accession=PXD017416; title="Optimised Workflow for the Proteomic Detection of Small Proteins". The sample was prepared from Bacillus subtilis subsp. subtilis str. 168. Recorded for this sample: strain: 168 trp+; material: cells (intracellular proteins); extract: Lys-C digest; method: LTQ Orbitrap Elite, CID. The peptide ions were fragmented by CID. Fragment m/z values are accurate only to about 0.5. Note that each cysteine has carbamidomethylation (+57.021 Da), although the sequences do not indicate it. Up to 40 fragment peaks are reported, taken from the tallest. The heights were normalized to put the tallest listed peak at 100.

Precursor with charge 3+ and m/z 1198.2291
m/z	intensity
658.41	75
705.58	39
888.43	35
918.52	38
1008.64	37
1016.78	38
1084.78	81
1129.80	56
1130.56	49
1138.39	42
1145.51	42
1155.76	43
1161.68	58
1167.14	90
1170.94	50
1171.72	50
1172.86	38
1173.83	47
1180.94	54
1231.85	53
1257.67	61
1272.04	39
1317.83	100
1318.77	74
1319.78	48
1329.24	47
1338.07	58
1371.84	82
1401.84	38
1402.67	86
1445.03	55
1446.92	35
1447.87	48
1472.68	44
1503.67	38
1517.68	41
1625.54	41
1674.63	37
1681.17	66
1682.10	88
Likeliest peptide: M(+15.99)SDLLQDVN(+0.98)QQLDQTANTLESTDQ(+0.98)DIANQIRG (very low); M(+15.99)SDLLQDVNQ(+0.98)QLDQTANTLESTDQ(+0.98)DIANQIRG (very low); M(+15.99)SDLLQDVNQQ(+0.98)LDQTANTLESTDQ(+0.98)DIANQIRG (very low); M(+15.99)SDLLQDVN(+0.98)QQLDQTAN(+0.98)TLESTDQDIANQIRG (very low)
Annotation under the best match: y6 (658.41); y16++ (888.43); b8 (918.52); b20++ (1138.39); b10 (1161.68); y11 (1231.85); y24++ (1338.07); b12 or b25-H2O++ (1402.67); y13 (1447.87); b27++ (1503.67); b13 (1517.68)